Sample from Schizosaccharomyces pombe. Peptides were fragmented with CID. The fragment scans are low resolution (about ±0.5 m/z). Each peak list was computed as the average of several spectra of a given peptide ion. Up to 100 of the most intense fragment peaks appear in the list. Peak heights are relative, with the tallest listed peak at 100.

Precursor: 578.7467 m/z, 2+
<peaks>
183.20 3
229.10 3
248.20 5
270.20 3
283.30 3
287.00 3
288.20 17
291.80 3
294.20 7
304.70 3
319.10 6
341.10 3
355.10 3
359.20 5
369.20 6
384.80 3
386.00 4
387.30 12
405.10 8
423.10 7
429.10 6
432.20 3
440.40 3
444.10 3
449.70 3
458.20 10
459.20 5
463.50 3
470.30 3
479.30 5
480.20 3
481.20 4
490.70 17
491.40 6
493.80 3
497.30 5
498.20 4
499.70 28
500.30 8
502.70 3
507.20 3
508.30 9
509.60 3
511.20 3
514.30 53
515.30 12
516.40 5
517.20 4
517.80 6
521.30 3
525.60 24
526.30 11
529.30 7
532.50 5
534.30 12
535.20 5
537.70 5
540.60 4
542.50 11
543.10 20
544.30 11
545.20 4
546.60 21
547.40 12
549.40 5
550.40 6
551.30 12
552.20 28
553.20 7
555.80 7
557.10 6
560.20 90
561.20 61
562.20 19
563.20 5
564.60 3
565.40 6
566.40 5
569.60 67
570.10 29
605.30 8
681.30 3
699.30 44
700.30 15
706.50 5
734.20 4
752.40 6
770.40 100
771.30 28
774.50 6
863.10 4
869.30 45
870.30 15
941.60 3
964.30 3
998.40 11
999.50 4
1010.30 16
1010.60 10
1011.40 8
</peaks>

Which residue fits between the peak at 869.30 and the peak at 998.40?
gap=129.10; residue=glutamate (E); residue mass=129.04

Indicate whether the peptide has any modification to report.
Yes, the peptide bears oxidation on M6 and oxidation on M9.

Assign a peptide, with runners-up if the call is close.
SAEVAM[Oxidation]EEM[Oxidation]K
Chance of being right: 99%

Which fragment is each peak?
{"y6": 770.40, "parent-18^2": 569.60, "y7": 869.30, "y5": 699.30, "y4": 552.20, "y6 13C": 771.30, "y8^2": 499.70, "b3": 288.20, "b9": 1010.30, "y7 13C": 870.30, "y5 13C": 700.30, "b4": 387.30, "y4-18": 534.30, "y8": 998.40, "b5": 458.20, "b6": 605.30, "y4 13C": 553.20, "y2": 294.20, "y3": 423.10, "y6-18": 752.40, "b4-18": 369.20, "a4": 359.20, "b7": 734.20, "y8 13C": 999.50, "y5-18": 681.30, "b3-18": 270.20}

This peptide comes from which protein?
Splicing factor U2AF 59 kDa subunit (prp2, P36629), residues 484 to 493.

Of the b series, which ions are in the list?
b3, b4, b5, b6, b7 and b9.

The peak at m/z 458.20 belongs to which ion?
m/z: 458.20 | Ion: b5 | Description: the first 5 residues (SAEVA), charge 1+